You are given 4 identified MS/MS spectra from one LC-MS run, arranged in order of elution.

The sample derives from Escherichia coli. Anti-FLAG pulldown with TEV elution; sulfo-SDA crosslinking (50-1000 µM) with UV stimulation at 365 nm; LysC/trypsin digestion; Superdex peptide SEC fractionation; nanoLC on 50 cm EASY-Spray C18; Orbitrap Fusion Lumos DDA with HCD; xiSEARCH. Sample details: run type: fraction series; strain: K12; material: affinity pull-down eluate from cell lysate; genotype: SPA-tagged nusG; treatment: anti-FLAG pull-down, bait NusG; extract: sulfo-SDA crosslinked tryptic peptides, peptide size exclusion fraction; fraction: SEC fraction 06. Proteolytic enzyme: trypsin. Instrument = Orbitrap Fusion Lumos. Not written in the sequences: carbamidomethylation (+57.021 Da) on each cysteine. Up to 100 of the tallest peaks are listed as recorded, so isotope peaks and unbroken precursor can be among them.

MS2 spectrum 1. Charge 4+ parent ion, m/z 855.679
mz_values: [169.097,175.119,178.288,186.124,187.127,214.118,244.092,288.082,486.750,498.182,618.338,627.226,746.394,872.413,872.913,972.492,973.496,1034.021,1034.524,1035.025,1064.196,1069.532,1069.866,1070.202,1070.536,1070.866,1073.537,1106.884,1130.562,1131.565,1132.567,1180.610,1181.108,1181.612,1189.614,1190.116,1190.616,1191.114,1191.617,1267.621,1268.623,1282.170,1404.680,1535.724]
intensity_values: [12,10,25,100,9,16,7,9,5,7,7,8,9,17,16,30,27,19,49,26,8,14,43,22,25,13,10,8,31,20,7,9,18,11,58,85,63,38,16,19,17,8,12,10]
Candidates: {"NVGDDLNEGKPTLPLLHAMHHGTPEQAQMIR": "strong"}
Monoisotopic mass: 3418.6874 Da; Observed mass: 3418.687 Da
Assignments: a2 (186.124), y21^2+ M+1 (1190.116), y21^2+ M+2 (1190.616), y21^2+ (1189.614), y29^3+ M+1 (1069.866), y21^2+ M+3 (1191.114), y10 (1130.562), y8 (972.492), y8 M+1 (973.496), y29^3+ M+3 (1070.536), y29^3+ M+2 (1070.202), y10 M+1 (1131.565), y11 (1267.621), y18^2+ (1034.021), y21-17^2+ (1181.108), y11 M+1 (1268.623), y15^2+ (872.413), y15^2+ M+1 (872.913), b2 (214.118), y29^3+ (1069.532), y12 (1404.680), y21-17^2+ M+1 (1181.612), y1 (175.119), y9 (1073.537), y13 (1535.724), y21-18^2+ (1180.610), int(GDD) (288.082), a2 M+1 (187.127), y6 (746.394), y23^2+ (1282.170), y5 (618.338), y10 M+2 (1132.567), int(NE) (244.092), y8^2+ (486.750)

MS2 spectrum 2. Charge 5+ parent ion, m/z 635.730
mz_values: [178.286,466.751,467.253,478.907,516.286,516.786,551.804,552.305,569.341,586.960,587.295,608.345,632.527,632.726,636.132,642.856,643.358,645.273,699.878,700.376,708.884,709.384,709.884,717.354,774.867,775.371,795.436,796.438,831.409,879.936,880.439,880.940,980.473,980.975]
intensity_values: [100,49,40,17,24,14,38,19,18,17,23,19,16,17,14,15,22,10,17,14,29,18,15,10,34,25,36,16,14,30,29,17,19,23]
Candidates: {"LRDALPEHVAISNPLDLRDDASSEHYIK": "strong"}
Monoisotopic mass: 3173.6105 Da; Observed mass: 3173.614 Da
Assignments: b8^2+ (466.751), b8^2+ M+1 (467.253), b10^2+ (551.804), b7 (795.436), y13^2+ (774.867), y15^2+ (879.936), y15^2+ M+1 (880.439), b13^2+ (708.884), y13^2+ M+1 (775.371), b9^2+ (516.286), y17^2+ M+1 (980.975), y15^3+ M+1 (587.295), b12-18^2+ M+1 (643.358), b10^2+ M+1 (552.305), y17^2+ (980.473), b11^2+ (608.345), b5 (569.341), b13^2+ M+1 (709.384), b13-18^2+ (699.878), y15^3+ (586.960), y15^2+ M+2 (880.940), b7 M+1 (796.438), b12-18^2+ (642.856), b13^2+ M+2 (709.884), b13-18^2+ M+1 (700.376), y14^2+ (831.409), b9^2+ M+1 (516.786), y12^2+ (717.354)

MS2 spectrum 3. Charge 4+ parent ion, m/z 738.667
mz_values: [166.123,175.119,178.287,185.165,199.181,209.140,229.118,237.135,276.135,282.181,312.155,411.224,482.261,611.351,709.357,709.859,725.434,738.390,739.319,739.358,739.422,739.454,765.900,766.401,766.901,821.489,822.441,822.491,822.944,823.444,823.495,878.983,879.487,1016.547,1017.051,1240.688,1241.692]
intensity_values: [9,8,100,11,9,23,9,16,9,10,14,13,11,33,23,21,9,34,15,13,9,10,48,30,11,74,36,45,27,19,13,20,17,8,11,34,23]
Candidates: {"HRIPETPLTEDQIIIFQVPIPEPLR": "strong"}
Monoisotopic mass: 2950.6280 Da; Observed mass: 2950.639 Da
Assignments: y7 (821.489), b13^2+ (765.900), y7 M+1 (822.491), b14^2+ (822.441), y5 (611.351), b13^2+ M+1 (766.401), b14^2+ M+1 (822.944), b12^2+ (709.357), b12^2+ M+1 (709.859), b15^2+ (878.983), b14^2+ M+2 (823.444), b15^2+ M+1 (879.487), y7 M+2 (823.495), b13^2+ M+2 (766.901), b17^2+ M+1 (1017.051), int(FQ) (276.135), y1 (175.119), b17^2+ (1016.547)

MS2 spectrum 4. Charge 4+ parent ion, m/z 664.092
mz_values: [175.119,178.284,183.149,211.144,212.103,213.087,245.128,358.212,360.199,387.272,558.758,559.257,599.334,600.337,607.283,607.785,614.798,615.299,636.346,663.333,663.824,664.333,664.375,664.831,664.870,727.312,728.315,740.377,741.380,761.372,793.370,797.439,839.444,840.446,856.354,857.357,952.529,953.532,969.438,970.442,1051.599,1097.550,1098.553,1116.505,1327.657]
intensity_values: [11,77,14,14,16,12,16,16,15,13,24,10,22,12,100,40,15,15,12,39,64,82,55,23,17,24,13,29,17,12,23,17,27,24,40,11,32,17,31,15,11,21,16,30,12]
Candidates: {"KFFPGYVLVQM(+15.99)VMNDASWHLVR": "strong"}
Monoisotopic mass: 2652.3345 Da; Observed mass: 2652.339 Da
Assignments: b8 (952.529), b6 (740.377), b7 (839.444), b7 M+1 (840.446), y13-17^2+ (793.370), y9 (1097.550), y6 (797.439), b8 M+1 (953.532), b6 M+1 (741.380), y9 M+1 (1098.553), y10^2+ M+1 (615.299), y10^2+ (614.798), y3 (387.272), y11 (1327.657), y1 (175.119), b9 (1051.599)